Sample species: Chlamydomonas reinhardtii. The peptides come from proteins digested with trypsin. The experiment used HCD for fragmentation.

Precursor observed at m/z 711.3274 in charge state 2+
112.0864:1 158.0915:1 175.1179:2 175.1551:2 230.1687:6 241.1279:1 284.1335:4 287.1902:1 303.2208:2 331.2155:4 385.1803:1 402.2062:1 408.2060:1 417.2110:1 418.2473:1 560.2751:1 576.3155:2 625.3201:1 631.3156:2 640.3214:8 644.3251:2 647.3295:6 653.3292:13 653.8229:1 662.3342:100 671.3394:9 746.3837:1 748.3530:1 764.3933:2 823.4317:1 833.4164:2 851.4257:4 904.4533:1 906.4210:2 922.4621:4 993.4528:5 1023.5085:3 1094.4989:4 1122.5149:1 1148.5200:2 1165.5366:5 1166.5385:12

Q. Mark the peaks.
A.
175.1179  y1 +R
331.2155  b1 +(+229.16)-T
418.2473  b2 +S
576.3155  b4 +GT
764.3933  b6 +ST
851.4257  b7 +S
922.4621  b8 +A
1023.5085  b9 +T
158.0915  y1-NH3
402.2062  y4-H3PO4
560.2751  y6-H3PO4
748.3530  y8-H3PO4
906.4210  y10-H3PO4
993.4528  y11-H3PO4
746.3837  b6-H2O
833.4164  b7-H2O
904.4533  b8-H2O
303.2208  a1
823.4317  a7
662.3342  parent-H3PO4++
112.0864  immonium R-NH3
230.1687  whole tag

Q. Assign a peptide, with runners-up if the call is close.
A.
1) (+229.16)-TSGTSTSATGS(+79.97)R 90%
2) (+229.16)-TSGTSTSAT(+79.97)GSR 5%

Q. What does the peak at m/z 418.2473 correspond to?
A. The peak at m/z 418.2473 comes from b2, that is, the first 2 residues (TS), charge 1+.

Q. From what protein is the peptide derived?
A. Cilia- and flagella-associated protein 206 (CHLRE_04g230340v5, A0A2K3DUY6), residues 391 to 402.

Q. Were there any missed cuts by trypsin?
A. None.

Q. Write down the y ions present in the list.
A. y1.